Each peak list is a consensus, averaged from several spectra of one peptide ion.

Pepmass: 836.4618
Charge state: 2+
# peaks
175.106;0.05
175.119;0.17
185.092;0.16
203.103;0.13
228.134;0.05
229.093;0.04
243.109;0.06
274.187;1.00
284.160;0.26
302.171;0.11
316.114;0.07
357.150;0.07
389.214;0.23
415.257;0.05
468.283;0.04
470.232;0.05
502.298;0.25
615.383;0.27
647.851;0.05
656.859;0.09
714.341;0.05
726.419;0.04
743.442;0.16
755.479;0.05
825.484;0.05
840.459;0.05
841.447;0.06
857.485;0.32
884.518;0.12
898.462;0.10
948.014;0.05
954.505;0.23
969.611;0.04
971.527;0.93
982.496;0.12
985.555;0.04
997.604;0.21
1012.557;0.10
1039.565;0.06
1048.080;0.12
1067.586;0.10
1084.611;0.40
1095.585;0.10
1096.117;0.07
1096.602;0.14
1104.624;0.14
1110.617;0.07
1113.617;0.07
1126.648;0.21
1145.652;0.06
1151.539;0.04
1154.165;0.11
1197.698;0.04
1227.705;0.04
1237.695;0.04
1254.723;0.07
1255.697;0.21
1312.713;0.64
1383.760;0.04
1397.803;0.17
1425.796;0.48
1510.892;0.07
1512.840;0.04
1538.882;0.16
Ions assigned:
203.103	b2+
302.171	b3+
415.257	b4+
755.479	b7+
884.518	b8+
997.604	b9+
1126.648	b10+
1255.697	b11+
1312.713	b12+
656.859	b12++
1425.796	b13+
1538.882	b14+
185.092	b2-H2O+
284.160	b3-H2O+
468.283	b5-H2O+
647.851	b12-H2O++
175.106	a2+
969.611	a9+
1227.705	a11+
1397.803	a13+
1510.892	a14+
316.114	int(EEG)
Proposed sequence: TTVIALREIEEGLIN[+0.9840]
P(correct): 0.99
Elemental formula: C73H126N18O26
Calculated mass: 1670.9091 Da
Share of listed intensity explained: 36%
Protein match: DNA-directed RNA polymerase subunit omega (rpoZ, P0A800)
Position in protein: 46-60
Species: Escherichia coli

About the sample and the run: The sample is from Escherichia coli. Fragment ions were generated by HCD.